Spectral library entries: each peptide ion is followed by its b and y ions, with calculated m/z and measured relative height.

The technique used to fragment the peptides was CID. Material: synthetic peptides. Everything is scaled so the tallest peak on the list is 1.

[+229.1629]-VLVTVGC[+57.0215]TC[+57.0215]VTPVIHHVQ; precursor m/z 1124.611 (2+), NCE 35
pico 329.239 intens. 0.07 (b1)
pico 383.204 intens. 0.07 (y3)
pico 442.323 intens. 0.19 (b2)
pico 515.296 intens. 0.02 (y9 2+)
pico 520.263 intens. 0.08 (y4)
pico 541.391 intens. 0.22 (b3)
pico 633.347 intens. 0.07 (y5)
pico 642.439 intens. 0.28 (b4)
pico 725.850 intens. 0.01 (y12 2+)
pico 732.415 intens. 0.04 (y6)
pico 741.507 intens. 0.25 (b5)
pico 754.361 intens. 0.02 (y13 2+)
pico 798.529 intens. 0.09 (b6)
pico 829.468 intens. 0.29 (y7)
pico 903.953 intens. 0.02 (y16 2+)
pico 930.516 intens. 0.19 (y8)
pico 933.513 intens. 0.47 (b15 2+)
pico 958.559 intens. 0.17 (b7)
pico 960.495 intens. 0.08 (y17 2+)
pico 1002.042 intens. 1.00 (b16 2+)
pico 1029.584 intens. 0.17 (y9)
pico 1051.576 intens. 0.95 (b17 2+)
pico 1059.607 intens. 0.12 (b8)
pico 1189.615 intens. 0.05 (y10)
pico 1219.638 intens. 0.07 (b9)
pico 1290.662 intens. 0.08 (y11)
pico 1318.706 intens. 0.26 (b10)
pico 1419.754 intens. 0.52 (b11)
pico 1450.693 intens. 0.08 (y12)
pico 1507.714 intens. 0.34 (y13)
pico 1516.807 intens. 0.01 (b12)
pico 1606.783 intens. 0.09 (y14)
pico 1615.875 intens. 0.13 (b13)
pico 1707.831 intens. 0.17 (y15)
pico 1728.959 intens. 0.19 (b14)
pico 1806.899 intens. 0.07 (y16)
pico 1866.018 intens. 0.08 (b15)
pico 1919.983 intens. 0.02 (y17)

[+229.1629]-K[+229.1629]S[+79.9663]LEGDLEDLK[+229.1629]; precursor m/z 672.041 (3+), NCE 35
pico 294.218 intens. 0.10 (b1 2+)
pico 367.218 intens. 0.02 (y4 2+)
pico 376.276 intens. 0.46 (y1)
pico 377.717 intens. 0.20 (b2 2+)
pico 434.259 intens. 0.07 (b3 2+)
pico 481.274 intens. 0.02 (y6 2+)
pico 489.360 intens. 0.58 (y2)
pico 498.780 intens. 0.44 (b4 2+)
pico 509.785 intens. 0.02 (y7 2+)
pico 527.291 intens. 0.08 (b5 2+)
pico 574.306 intens. 0.06 (y8 2+)
pico 584.804 intens. 1.00 (b6 2+)
pico 587.428 intens. 0.24 (b1)
pico 604.387 intens. 0.50 (y3)
pico 630.848 intens. 0.12 (y9 2+)
pico 641.346 intens. 0.73 (b7 2+)
pico 705.868 intens. 0.22 (b8 2+)
pico 714.347 intens. 0.46 (y10 2+)
pico 733.429 intens. 0.22 (y4)
pico 754.426 intens. 0.06 (b2)
pico 763.381 intens. 0.39 (b9 2+)
pico 819.923 intens. 0.12 (b10 2+)
pico 846.513 intens. 0.47 (y5)
pico 867.510 intens. 0.02 (b3)
pico 961.540 intens. 0.07 (y6)
pico 1018.562 intens. 0.20 (y7)
pico 1147.604 intens. 0.08 (y8)
pico 1168.602 intens. 0.06 (b6)
pico 1260.688 intens. 0.06 (y9)

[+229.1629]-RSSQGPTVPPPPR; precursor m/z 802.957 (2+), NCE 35
pico 272.172 intens. 0.06 (y2)
pico 369.224 intens. 0.13 (y3)
pico 386.271 intens. 0.12 (b1)
pico 421.738 intens. 0.02 (b6 2+)
pico 430.753 intens. 0.01 (y8 2+)
pico 459.264 intens. 0.01 (y9 2+)
pico 466.277 intens. 0.14 (y4)
pico 472.262 intens. 0.11 (b7 2+)
pico 473.303 intens. 0.06 (b2)
pico 521.796 intens. 0.19 (b8 2+)
pico 523.293 intens. 0.02 (y10 2+)
pico 560.335 intens. 0.05 (b3)
pico 563.330 intens. 1.00 (y5)
pico 566.809 intens. 0.03 (y11 2+)
pico 570.322 intens. 0.27 (b9 2+)
pico 610.325 intens. 0.11 (y12 2+)
pico 618.849 intens. 0.20 (b10 2+)
pico 662.398 intens. 0.11 (y6)
pico 667.375 intens. 0.16 (b11 2+)
pico 688.394 intens. 0.25 (b4)
pico 715.901 intens. 0.23 (b12 2+)
pico 745.415 intens. 0.14 (b5)
pico 763.446 intens. 0.12 (y7)
pico 842.468 intens. 0.03 (b6)
pico 860.499 intens. 0.17 (y8)
pico 917.520 intens. 0.21 (y9)
pico 943.516 intens. 0.16 (b7)
pico 1042.584 intens. 0.91 (b8)
pico 1045.579 intens. 0.06 (y10)
pico 1132.611 intens. 0.17 (y11)
pico 1139.637 intens. 0.11 (b9)
pico 1219.643 intens. 0.44 (y12)
pico 1236.690 intens. 0.05 (b10)
pico 1333.743 intens. 0.03 (b11)
pico 1430.795 intens. 0.13 (b12)

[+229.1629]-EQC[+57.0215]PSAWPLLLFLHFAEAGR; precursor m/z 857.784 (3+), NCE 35
pico 303.178 intens. 0.08 (y3)
pico 359.213 intens. 0.03 (b1)
pico 394.196 intens. 0.06 (y7 2+)
pico 432.220 intens. 0.04 (y4)
pico 450.738 intens. 0.03 (y8 2+)
pico 487.271 intens. 0.06 (b2)
pico 503.257 intens. 0.14 (y5)
pico 524.272 intens. 0.07 (y9 2+)
pico 580.814 intens. 0.08 (y10 2+)
pico 637.356 intens. 0.06 (y11 2+)
pico 647.302 intens. 0.20 (b3)
pico 650.326 intens. 0.67 (y6)
pico 693.898 intens. 0.03 (y12 2+)
pico 742.425 intens. 0.42 (y13 2+)
pico 744.355 intens. 0.07 (b4)
pico 787.385 intens. 0.88 (y7)
pico 831.387 intens. 0.09 (b5)
pico 835.464 intens. 0.28 (y14 2+)
pico 870.983 intens. 0.01 (y15 2+)
pico 900.469 intens. 0.41 (y8)
pico 902.424 intens. 0.69 (b6)
pico 961.513 intens. 0.21 (b14 2+)
pico 963.025 intens. 0.07 (y17 2+)
pico 1035.048 intens. 0.11 (b15 2+)
pico 1043.041 intens. 0.03 (y18 2+)
pico 1047.537 intens. 0.61 (y9)
pico 1070.566 intens. 0.17 (b16 2+)
pico 1088.503 intens. 1.00 (b7)
pico 1107.070 intens. 0.01 (y19 2+)
pico 1135.088 intens. 0.30 (b17 2+)
pico 1160.621 intens. 0.38 (y10)
pico 1170.606 intens. 0.08 (b18 2+)
pico 1185.556 intens. 0.01 (b8)
pico 1199.117 intens. 0.06 (b19 2+)
pico 1273.705 intens. 0.14 (y11)
pico 1298.640 intens. 0.10 (b9)
pico 1386.789 intens. 0.04 (y12)
pico 1411.724 intens. 0.06 (b10)
pico 1483.842 intens. 0.23 (y13)
pico 1524.808 intens. 0.05 (b11)
pico 1669.921 intens. 0.01 (y14)
pico 1671.877 intens. 0.02 (b12)
pico 1784.961 intens. 0.05 (b13)

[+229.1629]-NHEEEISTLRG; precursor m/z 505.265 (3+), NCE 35
pico 232.140 intens. 0.03 (y2)
pico 241.140 intens. 0.09 (b2 2+)
pico 305.661 intens. 0.32 (b3 2+)
pico 323.698 intens. 0.01 (y6 2+)
pico 344.213 intens. 0.05 (b1)
pico 345.224 intens. 0.06 (y3)
pico 370.182 intens. 0.40 (b4 2+)
pico 388.219 intens. 0.02 (y7 2+)
pico 434.704 intens. 1.00 (b5 2+)
pico 446.272 intens. 0.17 (y4)
pico 481.272 intens. 0.30 (b2)
pico 491.246 intens. 0.27 (b6 2+)
pico 517.262 intens. 0.02 (y9 2+)
pico 533.304 intens. 0.83 (y5)
pico 534.762 intens. 0.26 (b7 2+)
pico 585.791 intens. 0.02 (y10 2+)
pico 610.315 intens. 0.07 (b3)
pico 646.388 intens. 0.32 (y6)
pico 739.357 intens. 0.03 (b4)
pico 775.431 intens. 0.20 (y7)
pico 868.400 intens. 0.05 (b5)
pico 904.473 intens. 0.11 (y8)

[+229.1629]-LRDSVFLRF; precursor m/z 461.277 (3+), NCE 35
pico 250.181 intens. 0.15 (b2 2+)
pico 307.695 intens. 1.00 (b3 2+)
pico 343.254 intens. 0.05 (b1)
pico 351.211 intens. 0.05 (b4 2+)
pico 400.745 intens. 0.05 (b5 2+)
pico 435.271 intens. 0.15 (y3)
pico 442.237 intens. 0.25 (y7 2+)
pico 474.279 intens. 0.20 (b6 2+)
pico 530.821 intens. 0.25 (b7 2+)
pico 582.340 intens. 0.30 (y4)
pico 608.872 intens. 0.05 (b8 2+)
pico 614.382 intens. 0.10 (b3)
pico 681.408 intens. 0.05 (y5)
pico 768.440 intens. 0.35 (y6)

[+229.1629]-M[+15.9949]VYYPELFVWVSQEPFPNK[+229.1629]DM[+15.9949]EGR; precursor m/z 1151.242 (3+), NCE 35
pico 508.218 intens. 0.20 (y4)
pico 718.364 intens. 0.80 (y10 2+)
pico 802.401 intens. 0.60 (b4)
pico 890.430 intens. 0.40 (y13 2+)
pico 939.964 intens. 0.40 (y14 2+)
pico 1028.496 intens. 0.40 (b6)
pico 1033.004 intens. 0.20 (y15 2+)
pico 1094.546 intens. 0.20 (y7)
pico 1141.580 intens. 0.40 (b7)
pico 1288.649 intens. 0.20 (b8)
pico 1325.662 intens. 0.80 (y20 2+)
pico 1387.717 intens. 0.60 (b9)
pico 1407.194 intens. 0.40 (y21 2+)
pico 1435.720 intens. 0.80 (y10)
pico 1472.753 intens. 1.00 (b20 2+)
pico 1488.726 intens. 0.40 (y22 2+)
pico 1538.260 intens. 0.60 (y23 2+)
pico 1610.792 intens. 0.20 (b22 2+)
pico 1779.853 intens. 0.20 (y13)

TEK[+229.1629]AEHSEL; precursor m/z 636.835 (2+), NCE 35
pico 348.177 intens. 0.03 (y3)
pico 463.251 intens. 0.39 (b6 2+)
pico 485.235 intens. 0.18 (y4)
pico 506.767 intens. 0.50 (b7 2+)
pico 521.790 intens. 0.09 (y7 2+)
pico 571.288 intens. 1.00 (b8 2+)
pico 586.311 intens. 0.01 (y8 2+)
pico 588.355 intens. 0.14 (b3)
pico 614.278 intens. 0.11 (y5)
pico 659.393 intens. 0.07 (b4)
pico 685.315 intens. 0.02 (y6)
pico 788.435 intens. 0.27 (b5)
pico 925.494 intens. 0.11 (b6)

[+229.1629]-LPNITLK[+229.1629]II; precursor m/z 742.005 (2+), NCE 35
pico 343.254 intens. 0.40 (b1)
pico 440.307 intens. 0.02 (b2)
pico 554.350 intens. 0.03 (b3)
pico 570.881 intens. 0.04 (y8 2+)
pico 602.444 intens. 0.09 (y3)
pico 619.915 intens. 0.42 (b7 2+)
pico 667.434 intens. 0.07 (b4)
pico 676.458 intens. 0.34 (b8 2+)
pico 715.528 intens. 0.05 (y4)
pico 768.482 intens. 0.03 (b5)
pico 816.576 intens. 0.11 (y5)
pico 881.566 intens. 0.03 (b6)
pico 929.660 intens. 0.04 (y6)
pico 1043.703 intens. 0.02 (y7)
pico 1140.755 intens. 1.00 (y8)

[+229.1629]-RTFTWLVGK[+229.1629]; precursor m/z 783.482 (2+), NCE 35
pico 376.276 intens. 0.29 (y1)
pico 386.271 intens. 0.23 (b1)
pico 433.297 intens. 1.00 (y2)
pico 461.261 intens. 0.01 (b5 2+)
pico 487.319 intens. 0.03 (b2)
pico 517.803 intens. 0.05 (b6 2+)
pico 532.366 intens. 0.49 (y3)
pico 567.337 intens. 0.04 (b7 2+)
pico 595.848 intens. 0.03 (b8 2+)
pico 634.387 intens. 0.07 (b3)
pico 645.450 intens. 0.33 (y4)
pico 735.435 intens. 0.09 (b4)
pico 831.529 intens. 0.27 (y5)
pico 921.514 intens. 0.17 (b5)
pico 932.577 intens. 0.19 (y6)
pico 1034.599 intens. 0.37 (b6)
pico 1079.645 intens. 0.24 (y7)
pico 1133.667 intens. 0.60 (b7)
pico 1180.693 intens. 0.59 (y8)
pico 1190.688 intens. 0.21 (b8)

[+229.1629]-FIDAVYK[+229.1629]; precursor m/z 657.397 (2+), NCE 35
pico 376.276 intens. 0.17 (y1)
pico 377.239 intens. 0.28 (b1)
pico 490.323 intens. 0.15 (b2)
pico 539.339 intens. 0.35 (y2)
pico 605.350 intens. 1.00 (b3)
pico 638.407 intens. 0.13 (y3)
pico 676.387 intens. 0.17 (b4)
pico 709.445 intens. 0.90 (y4)
pico 775.455 intens. 0.23 (b5)
pico 824.472 intens. 0.29 (y5)
pico 937.556 intens. 0.25 (y6)
pico 938.518 intens. 0.17 (b6)